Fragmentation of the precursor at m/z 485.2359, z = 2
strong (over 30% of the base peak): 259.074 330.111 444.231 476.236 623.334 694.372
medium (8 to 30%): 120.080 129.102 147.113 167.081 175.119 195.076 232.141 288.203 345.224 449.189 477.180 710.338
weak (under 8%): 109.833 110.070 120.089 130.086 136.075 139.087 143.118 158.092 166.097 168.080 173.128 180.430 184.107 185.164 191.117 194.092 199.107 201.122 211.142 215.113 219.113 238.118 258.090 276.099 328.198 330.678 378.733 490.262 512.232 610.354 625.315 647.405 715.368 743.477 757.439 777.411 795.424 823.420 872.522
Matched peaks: 120.080: imm. F | 158.092: y1-NH3 | 175.119: y1 | 191.117: internal-AF-CO | 215.113: y2-NH3 | 219.113: internal-AF | 232.141: y2 | 258.090: b2-H2O | 259.074: b2-NH3 | 276.099: b2 | 328.198: y3-NH3 | 330.111: b3-NH3 | 345.224: y3 | 476.236: precursor-H2O^2 | 477.180: b4-NH3 | 623.334: y5 | 694.372: y6 | 777.411: y7-CH4SO
Likeliest peptide: QM[Oxidation]AFMLGR (0.99)
Modifications: oxidation on M2 | Monoisotopic mass: 968.4572 Da | Intensity explained: 57% | Cleavages seen: 5 of 7 | Organism: Homo sapiens

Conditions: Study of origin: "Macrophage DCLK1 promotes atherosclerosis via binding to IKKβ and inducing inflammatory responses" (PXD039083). Sampled organism(s): Homo sapiens. Recorded for this sample: strain: HEK293T; material: cell lysate immunoprecipitate; genotype: Flag-DCLK1 overexpression; extract: co-immunoprecipitation. Digestion enzyme: trypsin. Instrument: Q Exactive Plus (fragmentation by HCD).